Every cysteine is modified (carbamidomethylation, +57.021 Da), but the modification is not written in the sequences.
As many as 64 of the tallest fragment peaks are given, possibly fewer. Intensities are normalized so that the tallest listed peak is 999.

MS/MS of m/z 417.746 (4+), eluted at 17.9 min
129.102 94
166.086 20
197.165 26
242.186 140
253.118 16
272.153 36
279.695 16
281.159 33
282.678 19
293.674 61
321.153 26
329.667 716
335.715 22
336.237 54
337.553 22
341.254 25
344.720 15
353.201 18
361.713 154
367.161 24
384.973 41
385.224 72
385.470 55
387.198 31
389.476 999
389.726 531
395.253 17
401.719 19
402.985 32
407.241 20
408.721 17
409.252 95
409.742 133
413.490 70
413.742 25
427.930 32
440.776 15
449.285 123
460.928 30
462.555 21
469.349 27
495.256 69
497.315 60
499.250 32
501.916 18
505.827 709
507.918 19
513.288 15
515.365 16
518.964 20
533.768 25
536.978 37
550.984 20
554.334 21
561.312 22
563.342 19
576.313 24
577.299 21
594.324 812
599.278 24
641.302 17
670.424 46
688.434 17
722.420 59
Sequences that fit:
1. RTERDPIERVKRL - 99%
Mods: none
Formula: C70H126N26O21
Theoretical neutral mass: 1666.9591 Da
Cleavages seen: 6 of 12
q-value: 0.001
Source protein: Pyruvate dehydrogenase E1 component subunit alpha (CHLRE_07g337650v5, A0A2K3DKC3)
Location: 312-324
Species: Chlamydomonas reinhardtii
Measured neutral mass: 1666.955 Da
Cleavage: one end was not made by the enzyme
Order not fixed by the main ion series: R1-E3, P6-E8, V10-K11, R12-L13
Fragment assignments:
515.365: y4
336.237: y5(2+)
505.827: y8(2+)
337.553: y8(3+)
563.342: y9(2+)
427.930: y10(3+)
387.198: b3
272.153: b4(2+)
329.667: b5(2+)
460.928: b11(3+)
497.315: y8-NH3(2+)
554.334: y9-H2O(2+)
641.302: b5-NH3
321.153: b5-NH3(2+)
413.490: precursor-NH3(4+)
413.742: precursor-NH3(4+) isotope

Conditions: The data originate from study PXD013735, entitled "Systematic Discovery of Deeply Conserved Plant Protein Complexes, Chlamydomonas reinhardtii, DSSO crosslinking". The sample was obtained from Chlamydomonas reinhardtii. Sample conditions: run type: fraction series; strain: UTEX 90; material: whole-cell native extract; treatment: DSSO crosslinking (0.5 mM, 1 hour); extract: size exclusion chromatography fraction of native extract; fraction: SEC fraction 16. Digestion was done with chymotrypsin. Instrument: Orbitrap Fusion Lumos, CID.